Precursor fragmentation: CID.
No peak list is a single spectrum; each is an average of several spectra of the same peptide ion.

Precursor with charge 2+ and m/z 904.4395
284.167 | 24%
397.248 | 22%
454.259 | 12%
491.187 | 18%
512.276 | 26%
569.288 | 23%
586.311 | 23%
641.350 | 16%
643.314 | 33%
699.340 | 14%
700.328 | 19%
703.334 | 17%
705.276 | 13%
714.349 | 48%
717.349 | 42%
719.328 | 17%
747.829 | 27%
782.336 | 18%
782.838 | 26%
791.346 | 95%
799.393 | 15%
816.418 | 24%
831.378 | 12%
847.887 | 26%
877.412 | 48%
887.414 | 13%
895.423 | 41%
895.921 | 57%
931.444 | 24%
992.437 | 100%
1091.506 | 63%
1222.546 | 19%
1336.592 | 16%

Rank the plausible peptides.
LLSGTNMVDYAMDIHK
Probability correct: 0.99

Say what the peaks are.
y8 = 992.437, y14++ = 791.346, y9 = 1091.506, precursor-NH3++ = 895.921, y7 = 877.412, y6 = 714.349, b7 = 717.349, precursor-H2O++ = 895.423, y5 = 643.314, y13++ = 747.829, y15++ = 847.887, y4 = 512.276, y14-NH3++ = 782.838, b8 = 816.418, y2 = 284.167, b9 = 931.444, b6 = 586.311, b6-NH3 = 569.288, y3 = 397.248, y10 = 1222.546, b7-NH3 = 700.328, y14-H2O++ = 782.336, y11 = 1336.592, b8-NH3 = 799.393, b7-H2O = 699.340, b5-H2O = 454.259, b15++ = 831.378

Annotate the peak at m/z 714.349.
Ion y6 is the peak at m/z 714.349: the last 6 residues (AMDIHK), charge 1+.

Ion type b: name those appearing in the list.
b6, b7, b8, b9 and b15.

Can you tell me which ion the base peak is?
m/z 992.437 = y8; the last 8 residues (DYAMDIHK), charge 1+.

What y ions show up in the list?
y2, y3, y4, y5, y6, y7, y8, y9, y10, y11, y13, y14 and y15.